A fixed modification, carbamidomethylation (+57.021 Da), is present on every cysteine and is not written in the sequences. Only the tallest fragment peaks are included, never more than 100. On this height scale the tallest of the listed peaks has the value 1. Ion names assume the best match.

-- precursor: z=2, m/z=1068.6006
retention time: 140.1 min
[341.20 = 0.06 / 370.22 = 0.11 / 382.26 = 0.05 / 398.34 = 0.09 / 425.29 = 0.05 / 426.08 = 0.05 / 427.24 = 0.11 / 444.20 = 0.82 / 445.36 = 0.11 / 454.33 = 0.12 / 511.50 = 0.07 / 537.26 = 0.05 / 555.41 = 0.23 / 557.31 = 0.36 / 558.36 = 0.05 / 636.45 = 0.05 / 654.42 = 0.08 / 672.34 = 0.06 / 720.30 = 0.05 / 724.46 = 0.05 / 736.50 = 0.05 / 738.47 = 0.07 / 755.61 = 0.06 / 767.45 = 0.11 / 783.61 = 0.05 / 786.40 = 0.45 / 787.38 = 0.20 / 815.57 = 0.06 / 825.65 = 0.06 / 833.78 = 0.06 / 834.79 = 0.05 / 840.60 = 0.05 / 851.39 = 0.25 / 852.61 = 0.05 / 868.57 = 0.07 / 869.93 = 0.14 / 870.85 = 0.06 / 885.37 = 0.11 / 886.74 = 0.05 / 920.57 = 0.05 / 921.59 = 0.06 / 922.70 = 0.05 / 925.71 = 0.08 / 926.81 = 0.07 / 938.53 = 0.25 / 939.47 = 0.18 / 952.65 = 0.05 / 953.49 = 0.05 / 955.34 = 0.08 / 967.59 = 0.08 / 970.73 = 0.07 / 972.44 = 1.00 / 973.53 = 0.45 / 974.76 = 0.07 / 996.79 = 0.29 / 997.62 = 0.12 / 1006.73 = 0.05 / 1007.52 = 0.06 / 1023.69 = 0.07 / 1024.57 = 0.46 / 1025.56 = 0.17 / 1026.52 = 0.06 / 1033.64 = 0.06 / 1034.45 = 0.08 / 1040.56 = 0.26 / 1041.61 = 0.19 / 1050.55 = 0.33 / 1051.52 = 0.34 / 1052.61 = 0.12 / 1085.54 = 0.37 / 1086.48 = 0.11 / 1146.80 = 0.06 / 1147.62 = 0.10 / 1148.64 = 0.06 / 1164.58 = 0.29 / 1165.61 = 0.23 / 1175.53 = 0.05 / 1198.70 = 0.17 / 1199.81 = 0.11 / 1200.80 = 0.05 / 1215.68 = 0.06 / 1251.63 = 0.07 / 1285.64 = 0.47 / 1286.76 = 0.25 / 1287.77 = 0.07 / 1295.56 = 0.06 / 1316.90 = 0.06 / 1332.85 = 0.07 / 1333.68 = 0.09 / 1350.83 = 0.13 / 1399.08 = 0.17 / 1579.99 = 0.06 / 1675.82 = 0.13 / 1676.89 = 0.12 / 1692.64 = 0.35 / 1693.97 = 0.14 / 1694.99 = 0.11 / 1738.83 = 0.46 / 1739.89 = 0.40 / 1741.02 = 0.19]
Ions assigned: {"y9": 972.44, "y4": 444.20, "y12": 1285.64, "y16": 1738.83, "y9 13C": 973.53, "y7": 786.40, "y16 13C": 1739.89, "y10": 1085.54, "y5": 557.31, "b10": 1051.52, "b11": 1164.58, "y19^2": 1040.56, "b8": 851.39, "b9": 938.53, "y12 13C": 1286.76, "b11 13C": 1165.61, "y7 13C": 787.38, "b9 13C": 939.47, "y11": 1198.70, "y16^2": 869.93, "b13": 1350.83, "b16-NH3": 1675.82, "b10 13C": 1052.61, "b16-NH3 13C": 1676.89, "y4-NH3": 427.24, "y10 13C": 1086.48, "y4 13C": 445.36, "y8": 885.37, "a4": 370.22, "y11 13C": 1199.81, "b11-NH3": 1147.62, "b13-NH3": 1333.68, "b4": 398.34, "y9-NH3": 955.34, "b10-NH3": 1034.45, "b12": 1251.63, "b11-NH3 13C": 1148.64, "y6": 672.34, "b10-H2O": 1033.64, "b9-H2O": 920.57, "y5 13C": 558.36, "b7-H2O": 720.30}
Rank 1: GLNIPQDISLISVNDIPTAR
Confidence in the match: highly likely
Not ruled out: none in contention
PTMs: none; Monoisotopic mass: 2135.1586 Da; Mass error: +13.1 ppm; Intensity explained: 62%; Protein: HTH-type transcriptional regulator EbgR (ebgR, P06846)

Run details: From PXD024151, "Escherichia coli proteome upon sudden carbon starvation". Source organism: Escherichia coli. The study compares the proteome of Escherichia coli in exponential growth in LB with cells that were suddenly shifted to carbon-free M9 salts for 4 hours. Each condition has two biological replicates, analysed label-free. The digesting enzyme was trypsin. Run on LTQ Orbitrap Elite, fragmented with CID. Expect fragment mass errors of up to 0.5 m/z.